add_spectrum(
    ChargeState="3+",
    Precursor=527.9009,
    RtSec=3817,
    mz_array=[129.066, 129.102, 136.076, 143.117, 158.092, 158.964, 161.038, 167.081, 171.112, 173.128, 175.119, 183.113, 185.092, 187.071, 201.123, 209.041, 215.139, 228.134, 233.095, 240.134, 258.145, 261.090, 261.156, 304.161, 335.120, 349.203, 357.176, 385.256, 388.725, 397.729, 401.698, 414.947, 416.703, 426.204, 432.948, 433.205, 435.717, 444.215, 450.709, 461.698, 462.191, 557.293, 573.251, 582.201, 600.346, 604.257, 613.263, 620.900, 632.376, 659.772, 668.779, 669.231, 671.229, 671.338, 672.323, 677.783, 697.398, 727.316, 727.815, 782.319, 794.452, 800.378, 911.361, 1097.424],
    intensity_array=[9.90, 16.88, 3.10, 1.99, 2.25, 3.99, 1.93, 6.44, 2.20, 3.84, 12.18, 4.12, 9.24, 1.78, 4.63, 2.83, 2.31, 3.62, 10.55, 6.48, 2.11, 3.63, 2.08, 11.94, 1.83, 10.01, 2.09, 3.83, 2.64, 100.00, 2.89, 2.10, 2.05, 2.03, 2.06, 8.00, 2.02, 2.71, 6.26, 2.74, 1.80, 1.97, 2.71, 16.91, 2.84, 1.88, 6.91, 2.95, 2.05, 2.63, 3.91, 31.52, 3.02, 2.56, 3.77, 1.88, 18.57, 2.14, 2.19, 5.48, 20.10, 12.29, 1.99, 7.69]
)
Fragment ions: y1 +R at 175.119; y2 +E at 304.161; y3 +E at 433.205; y4 +C[+45.9877] at 582.201; y5 +S at 669.231; y5 2+ at 335.120; y6 +L at 782.319; y7 +E at 911.361; y9 +GE at 1097.424; y10 2+ +K at 613.263; y11 2+ +E at 677.783; y12 2+ +V at 727.316; b2 +GA at 129.066; b3 +V at 228.134; b4 +E at 357.176; b7 +KGE at 671.338; b8 +E at 800.378; y1-NH3 at 158.092; y10-H2O 2+ at 604.257; y11-H2O 2+ at 668.779; y12 2+ isotope at 727.815
Top candidate: GAVEKGEELSC[+45.9877]EER - probable

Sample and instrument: Digestion of the proteins employed trypsin. Instrument: Q Exactive; fragmentation: HCD.